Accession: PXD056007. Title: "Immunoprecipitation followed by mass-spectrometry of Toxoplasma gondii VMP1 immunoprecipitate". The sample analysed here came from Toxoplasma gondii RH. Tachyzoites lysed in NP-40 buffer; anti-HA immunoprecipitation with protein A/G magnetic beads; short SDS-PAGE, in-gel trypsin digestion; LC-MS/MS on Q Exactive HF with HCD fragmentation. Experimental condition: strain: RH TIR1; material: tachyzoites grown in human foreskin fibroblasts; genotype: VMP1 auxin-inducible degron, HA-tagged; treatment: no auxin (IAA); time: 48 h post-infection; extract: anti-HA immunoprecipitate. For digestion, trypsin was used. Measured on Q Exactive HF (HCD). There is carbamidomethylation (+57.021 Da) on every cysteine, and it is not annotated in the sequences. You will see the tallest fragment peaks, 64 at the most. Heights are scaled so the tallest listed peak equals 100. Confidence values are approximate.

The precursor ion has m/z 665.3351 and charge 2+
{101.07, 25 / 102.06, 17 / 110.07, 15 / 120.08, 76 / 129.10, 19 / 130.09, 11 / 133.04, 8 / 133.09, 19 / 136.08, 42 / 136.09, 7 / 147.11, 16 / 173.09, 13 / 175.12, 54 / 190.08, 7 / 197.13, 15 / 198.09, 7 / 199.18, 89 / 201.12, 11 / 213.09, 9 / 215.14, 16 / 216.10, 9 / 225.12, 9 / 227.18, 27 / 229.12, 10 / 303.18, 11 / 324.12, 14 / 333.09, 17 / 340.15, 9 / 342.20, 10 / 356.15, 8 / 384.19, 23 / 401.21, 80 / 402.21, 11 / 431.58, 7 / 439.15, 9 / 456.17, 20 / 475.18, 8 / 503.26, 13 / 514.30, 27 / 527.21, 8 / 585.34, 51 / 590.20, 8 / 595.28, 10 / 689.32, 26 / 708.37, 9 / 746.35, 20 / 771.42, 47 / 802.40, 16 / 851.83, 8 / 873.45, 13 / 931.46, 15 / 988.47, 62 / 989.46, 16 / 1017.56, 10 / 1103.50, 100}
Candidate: LLDGCWALPER
Est. probability: 99%
Error: +0.7 ppm; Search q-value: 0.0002; Protein match: Alpha-galactosidase (BN1205_058220, B9QIJ3); Position in protein: 145-155; Taxon: Toxoplasma gondii; Specificity: one end was not made by the enzyme
Fragment annotation: E immonium at 102.06; C(cam) immonium at 133.04; y1+ at 175.12; a2+ at 199.18; int(LD-CO) at 201.12; b2+ at 227.18; int(LD) at 229.12; int(DGC) at 333.09; b3+ at 342.20; y3-NH3+ at 384.19; y3+ at 401.21; y4+ at 514.30; y5+ at 585.34; y6+ at 771.42; y8+ at 988.47; y9+ at 1103.50